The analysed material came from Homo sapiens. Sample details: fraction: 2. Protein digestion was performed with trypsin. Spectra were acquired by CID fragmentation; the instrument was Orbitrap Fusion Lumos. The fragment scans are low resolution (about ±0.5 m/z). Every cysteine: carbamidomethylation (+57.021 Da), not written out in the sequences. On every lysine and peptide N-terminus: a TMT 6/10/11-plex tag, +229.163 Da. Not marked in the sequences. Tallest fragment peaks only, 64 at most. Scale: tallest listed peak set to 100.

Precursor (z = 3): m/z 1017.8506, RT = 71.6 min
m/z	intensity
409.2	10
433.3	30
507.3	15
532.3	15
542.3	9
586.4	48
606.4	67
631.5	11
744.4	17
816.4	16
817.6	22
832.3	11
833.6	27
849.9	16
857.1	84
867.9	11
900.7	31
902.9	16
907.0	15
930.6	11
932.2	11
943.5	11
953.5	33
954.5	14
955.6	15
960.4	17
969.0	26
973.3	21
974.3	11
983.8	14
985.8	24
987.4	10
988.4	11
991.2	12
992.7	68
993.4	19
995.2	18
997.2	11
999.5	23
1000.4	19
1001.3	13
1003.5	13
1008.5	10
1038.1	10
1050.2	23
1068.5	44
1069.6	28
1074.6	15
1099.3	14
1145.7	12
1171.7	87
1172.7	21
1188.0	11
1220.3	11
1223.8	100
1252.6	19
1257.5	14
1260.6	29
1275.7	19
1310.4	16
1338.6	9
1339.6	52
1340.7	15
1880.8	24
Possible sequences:
1) NYVPSYDPSSPQTSQPNGSGQVVGK [secure, 99%]
Modifications: only the fixed ones
Calculated monoisotopic mass: 3050.5351 Da
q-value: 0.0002
Measured neutral mass: 3050.530 Da
Order taken from the database: N1-Y2, P4-Y6, P8-S9, P11-Q12, S14-Q15, G18-Q21
Ion assignments:
433.3  y2
507.3  b2
532.3  y3
586.4  y10++
606.4  b3
631.5  y4
744.4  y13++
833.6  b13++
857.1  y15++
867.9  b14-H2O++
900.7  y16++
953.5  b6
954.5  b6 13C
960.4  y8
983.8  y18-H2O++
992.7  y18++
1050.2  y19++
1068.5  b7
1069.6  b7 13C
1074.6  y9
1171.7  y10
1172.7  y10 13C
1223.8  y22++
1252.6  b9
1260.6  b22++
1310.4  b23++
1338.6  b24++
1339.6  b10
1340.7  b10 13C
1880.8  b15